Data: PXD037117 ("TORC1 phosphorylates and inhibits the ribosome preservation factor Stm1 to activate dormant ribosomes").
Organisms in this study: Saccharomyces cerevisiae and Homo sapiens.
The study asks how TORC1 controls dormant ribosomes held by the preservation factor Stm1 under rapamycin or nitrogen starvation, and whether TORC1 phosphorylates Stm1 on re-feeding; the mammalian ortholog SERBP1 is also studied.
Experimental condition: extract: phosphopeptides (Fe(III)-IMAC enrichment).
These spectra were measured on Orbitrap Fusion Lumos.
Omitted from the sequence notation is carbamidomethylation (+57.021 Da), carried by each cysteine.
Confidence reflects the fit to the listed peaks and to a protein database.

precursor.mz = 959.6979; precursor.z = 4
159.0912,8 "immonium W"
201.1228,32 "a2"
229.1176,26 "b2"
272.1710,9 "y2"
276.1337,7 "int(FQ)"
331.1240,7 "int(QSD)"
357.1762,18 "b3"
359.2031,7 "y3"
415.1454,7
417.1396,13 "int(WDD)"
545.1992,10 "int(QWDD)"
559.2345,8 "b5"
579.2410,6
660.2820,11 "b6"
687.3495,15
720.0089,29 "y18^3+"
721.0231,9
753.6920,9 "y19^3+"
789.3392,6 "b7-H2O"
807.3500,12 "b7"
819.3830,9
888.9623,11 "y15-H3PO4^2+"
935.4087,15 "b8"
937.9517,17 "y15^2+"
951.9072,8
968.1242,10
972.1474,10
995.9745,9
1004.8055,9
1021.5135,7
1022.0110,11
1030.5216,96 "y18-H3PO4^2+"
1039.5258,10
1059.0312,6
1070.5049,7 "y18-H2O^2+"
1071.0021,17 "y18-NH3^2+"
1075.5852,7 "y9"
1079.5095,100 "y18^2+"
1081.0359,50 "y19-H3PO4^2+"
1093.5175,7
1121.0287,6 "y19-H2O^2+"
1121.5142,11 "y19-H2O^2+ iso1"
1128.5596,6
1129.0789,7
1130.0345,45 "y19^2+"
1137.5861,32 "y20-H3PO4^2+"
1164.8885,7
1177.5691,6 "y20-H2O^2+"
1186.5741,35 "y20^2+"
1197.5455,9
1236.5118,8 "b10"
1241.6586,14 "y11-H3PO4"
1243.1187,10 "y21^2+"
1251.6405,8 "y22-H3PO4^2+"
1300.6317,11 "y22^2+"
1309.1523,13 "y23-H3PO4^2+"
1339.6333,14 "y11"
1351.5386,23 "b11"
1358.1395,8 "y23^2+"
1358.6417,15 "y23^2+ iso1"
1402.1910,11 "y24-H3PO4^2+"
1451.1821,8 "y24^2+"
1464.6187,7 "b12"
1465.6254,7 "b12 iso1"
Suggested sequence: VEQSDTFQWDDILTPADNQHRPS[+79.9663]LTNQFLSPR
Assignment confidence: likely
Alternative assignments: VEQSDTFQWDDILTPADNQHRPSLT[+79.9663]NQFLSPR - long shot; VEQSDTFQWDDILTPADNQHRPSLTNQFLS[+79.9663]PR - long shot
The doubt is over which residue is modified.